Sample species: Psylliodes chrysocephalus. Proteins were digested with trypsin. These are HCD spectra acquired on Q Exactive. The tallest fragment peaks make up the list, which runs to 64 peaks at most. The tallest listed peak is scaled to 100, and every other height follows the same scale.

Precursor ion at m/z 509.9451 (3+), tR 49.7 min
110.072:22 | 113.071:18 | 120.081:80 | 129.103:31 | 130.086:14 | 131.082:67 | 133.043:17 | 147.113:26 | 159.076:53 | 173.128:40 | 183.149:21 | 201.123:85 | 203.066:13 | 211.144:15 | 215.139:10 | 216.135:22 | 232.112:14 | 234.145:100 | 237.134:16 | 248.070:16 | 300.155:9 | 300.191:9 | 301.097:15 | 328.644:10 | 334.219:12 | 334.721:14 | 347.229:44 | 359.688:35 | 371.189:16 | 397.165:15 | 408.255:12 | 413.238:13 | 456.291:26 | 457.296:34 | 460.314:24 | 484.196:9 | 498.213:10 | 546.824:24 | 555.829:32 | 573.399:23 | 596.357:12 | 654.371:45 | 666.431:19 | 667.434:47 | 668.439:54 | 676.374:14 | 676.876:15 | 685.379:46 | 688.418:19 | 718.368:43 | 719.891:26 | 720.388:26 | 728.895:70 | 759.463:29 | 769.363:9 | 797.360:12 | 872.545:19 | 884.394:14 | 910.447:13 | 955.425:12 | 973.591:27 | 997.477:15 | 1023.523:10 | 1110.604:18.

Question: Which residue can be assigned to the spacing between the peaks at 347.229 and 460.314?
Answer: That is a gap of 113.085, so it matches leucine or isoleucine (L/I) (residue mass 113.084).

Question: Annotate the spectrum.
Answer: 110.07 imm(H), 129.10 y1-H2O, 130.09 y1-NH3, 131.08 a2, 133.04 imm(C(cam)), 147.11 y1, 159.08 b2, 173.13 internal IS-CO, 201.12 internal IS, 215.14 internal TL, 216.14 y2-H2O, 234.15 y2, 237.13 internal VH, 248.07 internal SC(cam), 300.16 internal LAD, 301.10 b3-H2O, 328.64 b6(2+), 347.23 y3, 397.17 internal C(cam)VH, 413.24 internal LADL, 460.31 y4, 484.20 internal SC(cam)VH, 498.21 internal C(cam)VHT, 546.82 y10-H2O(2+), 555.83 y10(2+), 573.40 y5, 596.36 y11-H2O(2+), 676.37 y12-H2O(2+), 676.88 y12-H2O(2+) M+1, 685.38 y12(2+), 688.42 y6, 719.89 y13-H2O(2+), 720.39 y13-NH3(2+), 728.90 y13(2+), 759.46 y7, 769.36 b7, 872.55 y8, 955.43 b9, 973.59 y9

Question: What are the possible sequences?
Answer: ASC(cam)VHTLADLLISK [very high]

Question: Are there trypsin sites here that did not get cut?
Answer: None were missed.

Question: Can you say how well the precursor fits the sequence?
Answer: Theory gives m/z 509.9448; the error is then +0.5 ppm.